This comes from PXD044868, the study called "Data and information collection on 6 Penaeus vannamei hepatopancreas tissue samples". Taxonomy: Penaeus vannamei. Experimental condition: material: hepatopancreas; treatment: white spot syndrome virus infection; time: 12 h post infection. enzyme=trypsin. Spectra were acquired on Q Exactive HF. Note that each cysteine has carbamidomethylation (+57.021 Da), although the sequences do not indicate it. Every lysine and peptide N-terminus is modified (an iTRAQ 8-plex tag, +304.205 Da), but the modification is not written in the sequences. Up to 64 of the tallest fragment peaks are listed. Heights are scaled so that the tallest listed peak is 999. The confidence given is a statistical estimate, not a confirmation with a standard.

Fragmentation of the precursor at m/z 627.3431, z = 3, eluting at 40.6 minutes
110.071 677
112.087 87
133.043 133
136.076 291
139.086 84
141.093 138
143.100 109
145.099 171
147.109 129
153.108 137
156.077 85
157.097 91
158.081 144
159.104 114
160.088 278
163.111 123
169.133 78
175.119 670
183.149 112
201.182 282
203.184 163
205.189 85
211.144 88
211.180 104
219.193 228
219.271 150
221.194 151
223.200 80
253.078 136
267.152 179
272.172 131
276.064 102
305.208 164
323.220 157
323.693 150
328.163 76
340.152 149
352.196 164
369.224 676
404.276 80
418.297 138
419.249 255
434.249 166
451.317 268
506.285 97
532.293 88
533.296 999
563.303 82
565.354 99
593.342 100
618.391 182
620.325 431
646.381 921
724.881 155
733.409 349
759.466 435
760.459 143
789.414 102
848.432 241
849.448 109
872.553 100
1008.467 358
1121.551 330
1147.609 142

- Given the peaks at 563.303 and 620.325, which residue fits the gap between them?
  Peak-to-peak difference 57.022; matches glycine (G), residue mass 57.021.

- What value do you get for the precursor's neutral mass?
  Evaluating 3 × (m/z − 1.00728) gives 1879.007 Da.

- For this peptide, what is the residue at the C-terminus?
  That is arginine (R).

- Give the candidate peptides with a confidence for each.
  NNLILCDLGGHPPR [99%]

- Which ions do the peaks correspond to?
  110.07 (H immonium), 112.09 (R-NH3 immonium), 133.04 (C(cam) immonium), 175.12 (y1), 272.17 (y2), 276.06 (internal CD), 352.20 (y3-NH3), 369.22 (y3), 506.29 (y4), 533.30 (b2), 563.30 (y5), 618.39 (a3), 620.33 (y6), 646.38 (b3), 733.41 (y7), 759.47 (b4), 848.43 (y8), 872.55 (b5), 1008.47 (y9), 1121.55 (y10), 1147.61 (b7)

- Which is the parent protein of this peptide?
  Uncharacterized protein (C7M84_015837, A0A3R7Q1K2), residues 632 to 645.

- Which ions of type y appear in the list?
  y1, y2, y3, y4, y5, y6, y7, y8, y9 and y10.

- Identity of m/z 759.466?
  m/z 759.466 = b4; the first 4 residues (NNLI), charge 1+.

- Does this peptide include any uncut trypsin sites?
  Zero missed sites.